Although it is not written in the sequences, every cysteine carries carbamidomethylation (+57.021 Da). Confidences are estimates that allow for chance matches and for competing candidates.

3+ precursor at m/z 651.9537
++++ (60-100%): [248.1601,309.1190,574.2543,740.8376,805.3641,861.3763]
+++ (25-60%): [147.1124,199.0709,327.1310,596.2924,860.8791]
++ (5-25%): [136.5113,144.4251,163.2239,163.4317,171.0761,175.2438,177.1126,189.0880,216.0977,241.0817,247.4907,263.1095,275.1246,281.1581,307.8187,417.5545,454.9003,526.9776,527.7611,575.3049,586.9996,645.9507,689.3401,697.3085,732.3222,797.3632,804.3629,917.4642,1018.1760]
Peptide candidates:
1) ESQESSDHHLDNPTETK	99%
Mods: none; Precursor mass error: +2.3 ppm; Matched intensity: 65%; Bond coverage: 11 of 16; Measured neutral mass: 1952.839 Da
Fragment matches:
m/z 147.11: y1
m/z 189.09: a2
m/z 199.07: b2-18
m/z 216.10: internal SQ
m/z 248.16: y2
m/z 275.12: internal HH
m/z 327.13: b3-18
m/z 527.76: y9^2+
m/z 575.30: y5
m/z 596.29: y10^2+
m/z 645.95: prec-18^3+
m/z 689.34: y6
m/z 697.31: y12^2+
m/z 732.32: y13-17^2+
m/z 740.84: y13^2+
m/z 804.36: y7
m/z 805.36: y14^2+
m/z 860.88: y15-17^2+
m/z 861.38: y15-17^2+ M+1
m/z 917.46: y8

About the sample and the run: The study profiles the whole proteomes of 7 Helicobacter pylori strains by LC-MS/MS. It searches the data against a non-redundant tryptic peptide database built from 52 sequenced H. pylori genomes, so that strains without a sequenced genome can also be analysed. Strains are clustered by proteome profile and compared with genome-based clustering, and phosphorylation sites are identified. Conditions of this sample: organism: Helicobacter pylori. The digest was prepared with trypsin.